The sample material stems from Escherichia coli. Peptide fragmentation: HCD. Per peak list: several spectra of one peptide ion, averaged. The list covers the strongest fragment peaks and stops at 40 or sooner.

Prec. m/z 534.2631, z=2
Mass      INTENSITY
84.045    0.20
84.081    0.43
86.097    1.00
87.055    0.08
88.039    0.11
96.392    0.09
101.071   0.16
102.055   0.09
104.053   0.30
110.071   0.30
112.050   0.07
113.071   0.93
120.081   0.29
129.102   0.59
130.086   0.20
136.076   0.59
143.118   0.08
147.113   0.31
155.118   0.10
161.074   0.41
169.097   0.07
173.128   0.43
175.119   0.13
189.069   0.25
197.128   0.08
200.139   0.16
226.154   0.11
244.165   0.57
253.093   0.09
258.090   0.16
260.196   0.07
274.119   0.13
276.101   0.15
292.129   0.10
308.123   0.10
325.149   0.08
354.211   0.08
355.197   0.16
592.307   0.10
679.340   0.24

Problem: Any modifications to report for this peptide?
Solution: No modification to report.

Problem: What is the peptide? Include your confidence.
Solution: GMSISGYQPK
How sure: confident, 99%

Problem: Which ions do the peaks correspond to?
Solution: 84.045 (imm. Q-NH3), 84.081 (imm. K-NH3), 86.097 (imm. L/I), 101.071 (imm. Q), 104.053 (imm. M), 129.102 (y1-H2O), 130.086 (y1-NH3), 136.076 (imm. Y), 147.113 (y1), 161.074 (a2), 189.069 (b2), 226.154 (y2-H2O), 244.165 (y2), 258.090 (b3-H2O), 276.101 (b3), 292.129 (int(YQ)), 308.123 (int(SGY)), 354.211 (y3-H2O), 355.197 (y3-NH3), 592.307 (y5), 679.340 (y6)

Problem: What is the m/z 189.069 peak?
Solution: mz=189.069; ion=b2; description=the first 2 residues (GM), charge 1+